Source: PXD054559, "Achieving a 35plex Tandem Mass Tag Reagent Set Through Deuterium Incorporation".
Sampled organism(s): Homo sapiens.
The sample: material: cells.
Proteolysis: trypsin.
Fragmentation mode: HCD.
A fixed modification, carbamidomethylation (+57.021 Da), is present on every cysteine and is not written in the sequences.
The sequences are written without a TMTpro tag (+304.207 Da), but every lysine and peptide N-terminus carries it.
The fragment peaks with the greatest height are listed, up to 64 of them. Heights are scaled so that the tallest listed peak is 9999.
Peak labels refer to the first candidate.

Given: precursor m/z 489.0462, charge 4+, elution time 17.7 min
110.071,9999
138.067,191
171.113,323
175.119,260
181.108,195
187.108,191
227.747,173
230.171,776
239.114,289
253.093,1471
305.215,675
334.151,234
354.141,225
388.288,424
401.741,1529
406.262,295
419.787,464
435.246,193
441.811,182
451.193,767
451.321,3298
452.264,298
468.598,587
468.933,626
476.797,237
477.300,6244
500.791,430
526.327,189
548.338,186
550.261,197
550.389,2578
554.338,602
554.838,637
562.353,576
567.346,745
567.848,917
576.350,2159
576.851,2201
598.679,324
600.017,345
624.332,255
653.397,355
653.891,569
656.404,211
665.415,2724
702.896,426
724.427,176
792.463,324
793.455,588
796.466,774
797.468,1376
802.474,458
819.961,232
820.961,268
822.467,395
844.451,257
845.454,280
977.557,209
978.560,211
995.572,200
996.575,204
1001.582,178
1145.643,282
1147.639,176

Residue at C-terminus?
The residue is lysine (K).

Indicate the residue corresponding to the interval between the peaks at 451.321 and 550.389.
Here the gap is 99.068, a match for valine (V) with its residue mass of 99.068.

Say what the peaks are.
y1 at 451.321, y2 at 550.389, y3 at 665.415, y4 at 802.474, y4^2 at 401.741, y5^2 at 452.264, y6^2 at 500.791, b1 at 406.262, b2^2 at 419.787, b3^2 at 477.300, b5^2 at 576.350, b7^3 at 468.598, b5-18^2 at 567.346, TH internal at 239.114, HD internal at 253.093, THD internal at 354.141, DPTH internal at 451.193, KD internal at 548.338, PTHDV internal at 550.261, imm(H) at 110.071, cleaved tag at 305.215, b7^3 isotope at 468.933, b5-18^2 isotope at 567.848, b5^2 isotope at 576.851

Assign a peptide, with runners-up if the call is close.
TKDPTHDVK (very strong, 99%)

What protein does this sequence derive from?
Cytoskeleton-associated protein 2 (CKAP2, Q8WWK9), residues 570 to 578.

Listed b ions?
b1, b2, b3, b5 and b7.

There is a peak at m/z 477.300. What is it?
The m/z 477.300 peak is b3^2, meaning the first 3 residues (TKD), charge 2+.